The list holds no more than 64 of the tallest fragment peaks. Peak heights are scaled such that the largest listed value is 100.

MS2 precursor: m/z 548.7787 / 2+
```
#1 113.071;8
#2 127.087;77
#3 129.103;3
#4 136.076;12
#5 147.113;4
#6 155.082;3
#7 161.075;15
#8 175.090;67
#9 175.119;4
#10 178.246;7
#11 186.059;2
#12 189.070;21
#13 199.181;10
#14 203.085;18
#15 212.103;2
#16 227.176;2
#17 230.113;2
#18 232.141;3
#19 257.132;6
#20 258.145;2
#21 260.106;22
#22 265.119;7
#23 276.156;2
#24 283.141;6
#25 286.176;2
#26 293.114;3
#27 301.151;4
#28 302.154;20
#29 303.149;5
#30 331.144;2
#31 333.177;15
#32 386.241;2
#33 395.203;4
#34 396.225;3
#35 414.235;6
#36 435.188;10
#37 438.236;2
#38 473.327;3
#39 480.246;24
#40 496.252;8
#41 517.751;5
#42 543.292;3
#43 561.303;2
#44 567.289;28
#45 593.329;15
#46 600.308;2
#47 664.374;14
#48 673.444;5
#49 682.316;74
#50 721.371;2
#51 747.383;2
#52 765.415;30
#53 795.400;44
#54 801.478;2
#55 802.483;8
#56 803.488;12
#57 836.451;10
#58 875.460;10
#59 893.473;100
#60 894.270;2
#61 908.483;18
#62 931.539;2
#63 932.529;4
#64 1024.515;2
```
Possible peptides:
1) GMLIDATYGR	0.99
Chemical formula: C47H77N13O15S
Theoretical neutral mass: 1095.5383 Da
Cleavages seen: 8 of 9
Residues whose order the peaks leave open: G1-M2
Peak annotations: y(6) at 682.316 | y(7) at 795.400 | y(5) at 567.289 | b(2) at 189.070 | b(3) at 302.154 | y(8) at 908.483 | a(2) at 161.075 | imm(Y) at 136.076 | y(4) at 496.252 | y(3) at 395.203 | y(1) at 175.119 | y(2) at 232.141
Looks chimeric with: AMGATALFGEK (2+), giving y(1) at 147.113 | b(2) at 203.085 | b(3) at 260.106 | y(2) at 276.156 | b(4) at 331.144 | y(3) at 333.177 | y(4) at 480.246 | y(5) at 593.329 | y(7) at 765.415 | y(8) at 836.451 | y(9) at 893.473 | y(10) at 1024.515

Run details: Biological source: Moorella thermoacetica ATCC 39073. Sample conditions: strain: ATCC 39073. Digestion of the proteins employed trypsin. Spectra were recorded on Orbitrap Fusion Lumos using HCD fragmentation.